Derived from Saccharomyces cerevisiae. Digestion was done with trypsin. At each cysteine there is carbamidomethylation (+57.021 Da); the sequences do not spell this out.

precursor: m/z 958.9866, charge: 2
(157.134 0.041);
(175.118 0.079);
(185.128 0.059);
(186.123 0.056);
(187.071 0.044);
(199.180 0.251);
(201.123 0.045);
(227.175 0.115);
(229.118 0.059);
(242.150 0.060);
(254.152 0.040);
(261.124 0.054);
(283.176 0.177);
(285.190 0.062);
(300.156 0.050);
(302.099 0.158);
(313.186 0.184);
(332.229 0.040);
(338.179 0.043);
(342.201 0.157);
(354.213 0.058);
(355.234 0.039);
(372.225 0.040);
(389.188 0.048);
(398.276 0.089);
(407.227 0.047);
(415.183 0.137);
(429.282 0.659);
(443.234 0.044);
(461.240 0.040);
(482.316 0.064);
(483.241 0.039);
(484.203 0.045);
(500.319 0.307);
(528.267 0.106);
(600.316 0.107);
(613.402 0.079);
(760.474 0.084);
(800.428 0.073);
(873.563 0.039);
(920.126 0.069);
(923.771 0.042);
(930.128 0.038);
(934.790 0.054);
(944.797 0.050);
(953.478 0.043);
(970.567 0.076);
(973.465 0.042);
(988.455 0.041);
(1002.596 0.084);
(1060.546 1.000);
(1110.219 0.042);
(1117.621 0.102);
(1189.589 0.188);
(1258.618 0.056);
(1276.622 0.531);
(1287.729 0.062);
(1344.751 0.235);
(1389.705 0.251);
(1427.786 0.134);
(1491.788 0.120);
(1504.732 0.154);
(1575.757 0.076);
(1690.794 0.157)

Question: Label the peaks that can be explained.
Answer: 175.118 y1; 338.179 y2; 600.316 y4; 800.428 y6; 1060.546 y8; 1189.589 y9; 1276.622 y10; 1389.705 y11; 1504.732 y12; 1575.757 y13; 1690.794 y14; 227.175 b2; 342.201 b3; 528.267 b5; 1258.618 y10-H2O; 199.180 a2; 187.071 int(DA); 201.123 int(LS); 229.118 int(ID); 261.124 int(PY); 300.156 int(IDA); 302.099 int(DAD); 415.183 int(IDAD); 461.240 int(PYSI)

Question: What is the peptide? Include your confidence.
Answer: {"LIDADLSEPYSIYVYR": "99%"}

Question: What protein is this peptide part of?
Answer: N-alpha-acetyltransferase 30 (MAK3, Q03503), residues 22 to 37.

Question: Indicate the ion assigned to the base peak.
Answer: The signal at m/z 1060.546 corresponds to y8, namely the last 8 residues (PYSIYVYR), charge 1+.

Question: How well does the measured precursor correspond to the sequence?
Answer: The m/z calculates to 958.9856, so the error is +1.0 ppm.

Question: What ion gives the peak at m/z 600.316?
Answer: That's y4 at m/z 600.316, in other words the last 4 residues (YVYR), charge 1+.